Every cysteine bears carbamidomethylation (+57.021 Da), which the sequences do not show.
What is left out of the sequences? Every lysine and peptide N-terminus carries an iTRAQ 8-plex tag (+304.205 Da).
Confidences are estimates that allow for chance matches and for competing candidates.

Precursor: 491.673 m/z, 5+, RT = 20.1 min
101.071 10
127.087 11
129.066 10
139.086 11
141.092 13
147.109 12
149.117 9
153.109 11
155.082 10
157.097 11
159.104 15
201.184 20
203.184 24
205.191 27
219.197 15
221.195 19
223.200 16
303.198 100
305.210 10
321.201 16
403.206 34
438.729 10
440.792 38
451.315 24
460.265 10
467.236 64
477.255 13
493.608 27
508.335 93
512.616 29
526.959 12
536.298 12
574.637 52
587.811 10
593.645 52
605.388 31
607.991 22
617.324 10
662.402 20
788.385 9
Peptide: GDRGDAGP(+15.99)KGADGAPGK
Reliability: likely, 80%
Measured neutral mass: 2453.329 Da
Ion assignments: AG-CO internal = 101.071, PG-CO internal = 127.087, AG internal = 129.066, PG internal = 155.082, y3++ = 303.198, cleaved tag = 305.210, b5++ = 403.206, b6++ = 438.729, y1 = 451.315, y7++ = 460.265, b7++ = 467.236, b2 = 477.255, b9+++ = 493.608, y2 = 508.335, b10+++ = 512.616, b11+++ = 536.298, b12+++ = 574.637, b13+++ = 593.645, y3 = 605.388, y14+++ = 607.991, b14+++ = 617.324, b5-NH3 = 788.385

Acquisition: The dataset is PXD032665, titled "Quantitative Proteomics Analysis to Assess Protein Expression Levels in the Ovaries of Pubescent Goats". The sample was prepared from Capra hircus. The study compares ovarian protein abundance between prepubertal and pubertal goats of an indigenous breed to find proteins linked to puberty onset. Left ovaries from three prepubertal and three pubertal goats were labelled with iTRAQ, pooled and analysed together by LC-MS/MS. Ovarian proteins extracted, trypsin digested, iTRAQ labelled and pooled; Easy-nLC 1200 C18 nano-LC (60 min gradient) coupled to Orbitrap Exploris 480, nano-ESI positive, data-dependent acquisition with HCD. Sample conditions: strain: Anhui white goat; material: ovary; itraq mix: prepubertal and pubertal ovaries. The protease here was trypsin.